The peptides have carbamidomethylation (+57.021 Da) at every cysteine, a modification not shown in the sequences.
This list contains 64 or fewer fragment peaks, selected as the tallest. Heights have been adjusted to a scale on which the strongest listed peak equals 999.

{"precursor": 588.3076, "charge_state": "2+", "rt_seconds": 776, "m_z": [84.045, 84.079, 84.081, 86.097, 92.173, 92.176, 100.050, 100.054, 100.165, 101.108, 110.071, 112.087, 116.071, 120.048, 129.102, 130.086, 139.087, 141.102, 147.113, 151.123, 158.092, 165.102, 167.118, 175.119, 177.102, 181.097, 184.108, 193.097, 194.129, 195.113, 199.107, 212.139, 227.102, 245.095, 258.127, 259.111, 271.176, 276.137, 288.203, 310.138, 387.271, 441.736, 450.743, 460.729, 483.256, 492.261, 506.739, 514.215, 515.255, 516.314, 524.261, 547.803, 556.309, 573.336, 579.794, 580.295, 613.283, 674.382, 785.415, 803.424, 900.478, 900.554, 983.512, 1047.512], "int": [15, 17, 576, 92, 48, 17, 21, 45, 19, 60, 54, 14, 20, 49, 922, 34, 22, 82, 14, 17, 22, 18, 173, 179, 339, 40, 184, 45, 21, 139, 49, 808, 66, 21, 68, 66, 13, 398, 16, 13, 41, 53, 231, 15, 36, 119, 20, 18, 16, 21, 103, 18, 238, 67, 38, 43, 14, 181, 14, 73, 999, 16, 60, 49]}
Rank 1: KM[Oxidation]PETGEVIR (prob. 0.99)
Modifications: oxidation on M2; Chemical formula: C49H86N14O17S; Explained intensity: 66%; Bonds covered: 9 of 9; Source protein: Enoyl-[acyl-carrier-protein] reductase [NADH] (fabV, B6EHQ2); Organism: Aliivibrio salmonicida; Observed mass: 1174.601 Da; Residues whose order the peaks leave open: none
Labelled peaks:
175.119,y(1)
288.203,y(2)
387.271,y(3)
516.314,y(4)
573.336,y(5)
674.382,y(6)
803.424,y(7)
900.478,y(8)
450.743,y(8)^2+
1047.512,y(9)
524.261,y(9)^2+
276.137,b(2)
158.092,y(1)-NH3
271.176,y(2)-NH3
556.309,y(5)-NH3
785.415,y(7)-H2O
441.736,y(8)-H2O^2+
983.512,y(9)-CH4SO
492.261,y(9)-CH4SO^2+
515.255,y(9)-H2O^2+
212.139,b(2)-CH4SO
258.127,b(2)-H2O
259.111,b(2)-NH3
101.108,a(1)
579.794,precursor-NH3^2+
199.107,internal-PE-CO
227.102,internal-PE
245.095,internal-M[Oxidation]P
514.215,internal-PETGE
613.283,internal-PETGEV
84.045,imm E-H2O
84.081,imm K-NH3
86.097,imm L/I
112.087,imm R-NH3
580.295,precursor-NH3^2+ M+1

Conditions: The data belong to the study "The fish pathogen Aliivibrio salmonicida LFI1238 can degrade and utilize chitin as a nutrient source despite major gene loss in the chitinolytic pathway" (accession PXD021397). Species of origin: Aliivibrio salmonicida LFI1238. Sample conditions: strain: LFI1238; medium: minimal medium with 1% beta-chitin as sole carbon source; time: mid-exponential phase. Cleaved with trypsin. The spectra come from Q Exactive, and fragmentation was by HCD.